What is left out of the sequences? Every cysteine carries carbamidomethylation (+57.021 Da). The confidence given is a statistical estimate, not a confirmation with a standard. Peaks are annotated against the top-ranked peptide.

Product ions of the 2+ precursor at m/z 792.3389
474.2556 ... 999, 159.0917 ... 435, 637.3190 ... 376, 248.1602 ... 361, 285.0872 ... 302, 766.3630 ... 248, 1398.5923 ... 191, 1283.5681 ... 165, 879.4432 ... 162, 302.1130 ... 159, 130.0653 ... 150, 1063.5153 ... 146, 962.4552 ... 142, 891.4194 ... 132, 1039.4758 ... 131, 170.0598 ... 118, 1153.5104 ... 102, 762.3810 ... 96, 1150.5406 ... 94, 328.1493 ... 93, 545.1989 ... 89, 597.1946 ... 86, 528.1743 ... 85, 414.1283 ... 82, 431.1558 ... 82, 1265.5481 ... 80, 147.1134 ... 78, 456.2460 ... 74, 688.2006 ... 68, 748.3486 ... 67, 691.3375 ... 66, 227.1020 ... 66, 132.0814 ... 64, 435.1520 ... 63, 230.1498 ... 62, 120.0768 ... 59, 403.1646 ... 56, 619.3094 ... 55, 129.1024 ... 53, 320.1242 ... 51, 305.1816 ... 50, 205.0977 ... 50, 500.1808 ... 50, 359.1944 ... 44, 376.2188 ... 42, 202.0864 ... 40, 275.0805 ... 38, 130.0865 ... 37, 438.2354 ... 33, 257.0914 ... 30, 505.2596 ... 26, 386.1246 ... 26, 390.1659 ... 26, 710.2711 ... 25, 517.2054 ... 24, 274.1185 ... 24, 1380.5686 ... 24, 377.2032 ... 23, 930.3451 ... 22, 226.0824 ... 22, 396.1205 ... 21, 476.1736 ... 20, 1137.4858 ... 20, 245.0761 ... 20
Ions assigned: y1 +K 147.1134 | y2 +T 248.1602 | y3 +E 377.2032 | y4 +P 474.2556 | y5 +Y 637.3190 | y6 +E 766.3630 | y7 +I 879.4432 | y8 +C 1039.4758 | y9 +N 1153.5104 | b2 +WD 302.1130 | b3 +E 431.1558 | b4 +N 545.1989 | y1-H2O 129.1024 | y1-NH3 130.0865 | y2-H2O 230.1498 | y3-H2O 359.1944 | y4-H2O 456.2460 | y5-H2O 619.3094 | y6-H2O 748.3486 | y11-NH3 1380.5686 | b4-NH3 528.1743 | b5-NH3 688.2006 | a2 274.1185 | a3 403.1646 | a4 517.2054 | internal PE 227.1020 | internal DE 245.0761 | internal NC 275.0805 | internal PET 328.1493 | internal EYP 390.1659 | imm. W 159.0917
Sequence: WDENCIEYPETK
Certainty: almost certain
PTMs: only the fixed ones
Chemical formula: C69H98N16O25S
Theoretical neutral mass: 1582.6610 Da
Share of listed intensity explained: 62%
Backbone bonds with an ion: 10 of 11
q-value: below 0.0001
Source protein: chitinase (SMACR_06074, A0A8S8ZG41)
Residues: 506-517
Taxon: Sordaria macrospora
Measured neutral mass: 1582.663 Da

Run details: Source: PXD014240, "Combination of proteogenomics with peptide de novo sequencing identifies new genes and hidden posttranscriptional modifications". The sample analysed here came from Sordaria macrospora. The sample was digested using trypsin.